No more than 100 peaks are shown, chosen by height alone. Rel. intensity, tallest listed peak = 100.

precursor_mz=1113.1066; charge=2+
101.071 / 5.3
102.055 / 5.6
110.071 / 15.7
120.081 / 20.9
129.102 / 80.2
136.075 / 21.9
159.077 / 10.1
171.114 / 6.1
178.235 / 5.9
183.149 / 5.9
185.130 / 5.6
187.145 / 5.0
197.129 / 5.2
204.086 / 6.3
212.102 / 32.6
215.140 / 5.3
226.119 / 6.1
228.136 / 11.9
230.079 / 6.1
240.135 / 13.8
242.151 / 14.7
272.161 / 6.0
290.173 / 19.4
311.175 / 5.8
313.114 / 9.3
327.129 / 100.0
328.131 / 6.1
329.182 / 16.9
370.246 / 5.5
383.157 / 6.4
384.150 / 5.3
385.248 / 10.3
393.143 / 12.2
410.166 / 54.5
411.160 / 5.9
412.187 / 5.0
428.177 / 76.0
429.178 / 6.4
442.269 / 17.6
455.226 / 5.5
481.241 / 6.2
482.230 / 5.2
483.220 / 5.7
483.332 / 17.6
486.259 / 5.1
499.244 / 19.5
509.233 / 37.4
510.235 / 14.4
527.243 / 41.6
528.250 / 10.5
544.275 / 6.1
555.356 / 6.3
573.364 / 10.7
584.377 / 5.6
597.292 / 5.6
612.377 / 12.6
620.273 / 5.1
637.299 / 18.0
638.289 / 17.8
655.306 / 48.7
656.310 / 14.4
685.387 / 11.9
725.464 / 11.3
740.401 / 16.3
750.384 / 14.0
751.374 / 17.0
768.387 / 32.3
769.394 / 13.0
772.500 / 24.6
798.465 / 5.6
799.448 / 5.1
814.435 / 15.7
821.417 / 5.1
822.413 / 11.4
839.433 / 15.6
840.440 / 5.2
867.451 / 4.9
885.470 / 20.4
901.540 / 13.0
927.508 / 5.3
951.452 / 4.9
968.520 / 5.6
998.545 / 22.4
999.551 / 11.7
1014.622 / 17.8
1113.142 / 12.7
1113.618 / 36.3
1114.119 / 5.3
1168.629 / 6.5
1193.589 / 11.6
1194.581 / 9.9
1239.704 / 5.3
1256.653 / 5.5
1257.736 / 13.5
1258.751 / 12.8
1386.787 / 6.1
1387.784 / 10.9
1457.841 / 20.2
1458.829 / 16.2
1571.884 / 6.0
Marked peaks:
- Imm-Q, 101.07
- Imm-E, 102.06
- int. TG, 159.08
- y2-H2O, 171.11
- int. LA, 185.13
- int. LT-CO, 187.15
- int. LT-H2O, 197.13
- b2, 212.10
- int. LT, 215.14
- int. VQ, 228.14
- int. ND, 230.08
- int. QL, 242.15
- y3-H2O, 272.16
- y3, 290.17
- int. TVQ-H2O, 311.18
- b3, 327.13
- b3 iso1, 328.13
- int. TVQ, 329.18
- int. KALG, 370.25
- y4-H2O, 385.25
- b4-H2O, 410.17
- b4, 428.18
- b4 iso1, 429.18
- y5-H2O, 442.27
- b5-H2O, 509.23
- b5-H2O iso1, 510.24
- b5, 527.24
- b5 iso1, 528.25
- y6-H2O, 555.36
- y6, 573.36
- b6-H2O, 637.30
- b6-NH3, 638.29
- b6, 655.31
- b6 iso1, 656.31
- y14-NH3++, 685.39
- a7, 740.40
- b7-H2O, 750.38
- b7-NH3, 751.37
- b7, 768.39
- b7 iso1, 769.39
- y8, 772.50
- b8-H2O, 821.42
- b8-NH3, 822.41
- b8, 839.43
- b8 iso1, 840.44
- y9, 901.54
- b9-NH3, 951.45
- b19++, 968.52
- y20-H2O++, 998.55
- y10, 1014.62
- b12-H2O, 1193.59
- y13, 1257.74
- y14, 1386.79
- y15, 1457.84
Candidate sequences:
* PNDTVQLAEGSVLEKALGLTGL	0.98
Modified residues: none
Precursor error: +1.6 ppm
Bonds covered: 13 of 21
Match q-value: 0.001
Protein's organism: Diaphorina citri
Measured neutral mass: 2224.199 Da

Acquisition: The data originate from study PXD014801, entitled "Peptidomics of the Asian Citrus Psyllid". Origin (species): Diaphorina citri. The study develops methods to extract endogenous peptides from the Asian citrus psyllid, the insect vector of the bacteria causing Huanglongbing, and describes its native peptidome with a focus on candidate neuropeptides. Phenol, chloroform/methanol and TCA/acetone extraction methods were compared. No protease digestion was performed before the peptides were measured. Instrument: Orbitrap Fusion Lumos.